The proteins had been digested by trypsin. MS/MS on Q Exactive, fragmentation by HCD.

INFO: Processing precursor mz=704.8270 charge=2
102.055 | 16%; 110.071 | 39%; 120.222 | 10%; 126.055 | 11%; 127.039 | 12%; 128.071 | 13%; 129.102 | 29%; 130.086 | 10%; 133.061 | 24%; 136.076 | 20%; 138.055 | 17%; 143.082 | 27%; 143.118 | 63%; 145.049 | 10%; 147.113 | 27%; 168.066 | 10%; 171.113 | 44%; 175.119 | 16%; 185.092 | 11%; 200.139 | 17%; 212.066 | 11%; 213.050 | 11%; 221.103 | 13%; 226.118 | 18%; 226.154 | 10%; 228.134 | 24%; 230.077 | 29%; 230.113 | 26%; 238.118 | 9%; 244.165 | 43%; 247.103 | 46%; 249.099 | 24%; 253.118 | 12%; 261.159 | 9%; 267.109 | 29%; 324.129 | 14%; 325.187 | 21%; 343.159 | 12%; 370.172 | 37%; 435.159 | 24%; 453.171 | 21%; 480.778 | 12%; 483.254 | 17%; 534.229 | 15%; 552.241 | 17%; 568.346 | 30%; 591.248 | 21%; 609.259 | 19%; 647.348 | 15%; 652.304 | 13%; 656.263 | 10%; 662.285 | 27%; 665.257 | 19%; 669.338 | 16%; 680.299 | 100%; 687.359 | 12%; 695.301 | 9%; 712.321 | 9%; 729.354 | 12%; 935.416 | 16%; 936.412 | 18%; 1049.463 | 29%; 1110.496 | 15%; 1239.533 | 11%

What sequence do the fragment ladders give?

Precursor (2+) at m/z 704.8270: neutral mass 1407.639 Da.

Stepping through the y ions from the C-terminus, beginning from water plus a proton (19.018):
y1 133.061: +114.043 = N
y2 247.103: +114.042 = N
y ion 729.354: +482.251 = a gap of unknown composition
Delta mass, final y ion to intact peptide (MH+): 679.29 = a gap of unknown composition

Beginning at a proton (1.007), read the b ions from the N-terminus:
b2 267.109: +266.102 = a gap that may be E + H (this step gives no order)
b3 324.129: +57.020 = G
b4 453.171: +129.042 = E
b5 552.241: +99.070 = V
b6 609.259: +57.018 = G
b7 680.299: +71.040 = A
b ion 935.416: +255.117 = a gap of unknown composition
b ion 1049.463: +114.047 = N
(MH+ - H2O) less the final b ion: 341.17 = a gap of unknown composition

Joining the ladders at b 1049.463 and y 247.103: 113.09 = L/I

What the steps support is [266.102 Da]GEVGA[255.117 Da]NLNN; they leave the rest open. L = Leu or Ile.

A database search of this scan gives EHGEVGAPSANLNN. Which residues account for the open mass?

266.102 Da is EH, whose residues add up to 266.102.
255.117 Da is PSA, whose residues add up to 255.122.
Its calculated mass is 1407.638 Da, and the precursor gives 1407.639.

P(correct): 99%
Ion assignments: a1 = 102.06, imm(H) = 110.07, y1 = 133.06, int. PS = 185.09, int. NL-CO = 200.14, int. GAP = 226.12, int. NL = 228.13, y2-NH3 = 230.08, y2 = 247.10, b2-H2O = 249.10, b2 = 267.11, b3 = 324.13, int. VGAP = 325.19, y3-NH3 = 343.16, int. PSAN = 370.17, b4-H2O = 435.16, b4 = 453.17, int. PSANL = 483.25, b5-H2O = 534.23, b5 = 552.24, b6-H2O = 591.25, b6 = 609.26, a7 = 652.30, b7-H2O = 662.29, b7 = 680.30, y7-NH3 = 712.32, y7 = 729.35, b10 = 935.42, b10 13C = 936.41, b11 = 1049.46